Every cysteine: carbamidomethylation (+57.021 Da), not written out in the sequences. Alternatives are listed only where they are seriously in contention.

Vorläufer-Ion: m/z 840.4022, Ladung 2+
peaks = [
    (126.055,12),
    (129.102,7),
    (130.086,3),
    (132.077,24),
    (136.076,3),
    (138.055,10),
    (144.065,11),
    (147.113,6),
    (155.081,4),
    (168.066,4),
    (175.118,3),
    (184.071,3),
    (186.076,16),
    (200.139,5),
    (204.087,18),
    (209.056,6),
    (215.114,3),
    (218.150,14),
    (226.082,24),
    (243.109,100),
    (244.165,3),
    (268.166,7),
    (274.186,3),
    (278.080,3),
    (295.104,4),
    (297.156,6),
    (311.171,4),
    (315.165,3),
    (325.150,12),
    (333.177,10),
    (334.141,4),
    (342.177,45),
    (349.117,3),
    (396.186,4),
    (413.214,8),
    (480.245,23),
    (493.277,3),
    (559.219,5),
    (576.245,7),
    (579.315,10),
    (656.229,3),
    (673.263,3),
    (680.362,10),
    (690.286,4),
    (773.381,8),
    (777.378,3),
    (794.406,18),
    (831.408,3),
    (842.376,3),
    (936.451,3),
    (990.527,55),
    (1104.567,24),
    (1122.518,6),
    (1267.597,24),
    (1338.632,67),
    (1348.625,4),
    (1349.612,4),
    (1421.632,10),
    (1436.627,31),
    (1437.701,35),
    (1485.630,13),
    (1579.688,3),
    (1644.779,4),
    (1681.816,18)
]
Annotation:
* 147.113 = y1 +K
* 218.150 = y2 +A
* 333.177 = y3 +D
* 480.245 = y4 +F
* 579.315 = y5 +V
* 680.362 = y6 +T
* 794.406 = y7 +N
* 990.527 = y9 +PV
* 1104.567 = y10 +N
* 1267.597 = y11 +M(diox)
* 1338.632 = y12 +A
* 1437.701 = y13 +V
* 243.109 = b2 +NQ
* 342.177 = b3 +V
* 413.214 = b4 +A
* 576.245 = b5 +M(diox)
* 690.286 = b6 +N
* 129.102 = y1-18
* 130.086 = y1-17
* 200.139 = y2-18
* 315.165 = y3-18
* 777.378 = y7-17
* 226.082 = b2-17
* 325.150 = b3-17
* 396.186 = b4-17
* 559.219 = b5-17
* 673.263 = b6-17
* 215.114 = a2
* 831.408 = parent-18^2+
* 278.080 = internal-M(diox)N
* 311.171 = internal-NPV
* 334.141 = internal-VAM(diox)
* 349.117 = internal-AM(diox)N
What it could be:
#1 NQVAM(diox)NPVNTVFDAK	90%
Modifications: dioxidation on M5
Calculated monoisotopic mass: 1678.7985 Da
Precursor mass error: -5.1 ppm
Share of listed intensity explained: 69%
Cleavages seen: 12 of 14
Measured neutral mass: 1678.790 Da
Residues whose order the peaks leave open: N1-Q2, P7-V8

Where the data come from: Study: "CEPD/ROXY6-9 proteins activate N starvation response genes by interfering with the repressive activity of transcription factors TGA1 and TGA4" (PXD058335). Organism(s): Arabidopsis thaliana. Sample conditions: strain: Col-0; material: root; treatment: biotin 150 µM, 1 h; extract: streptavidin pull-down of biotinylated proteins. Digest: trypsin. The instrument used was Q Exactive HF. Where isotope peaks gave a fragment's charge, it was converted to its singly charged m/z.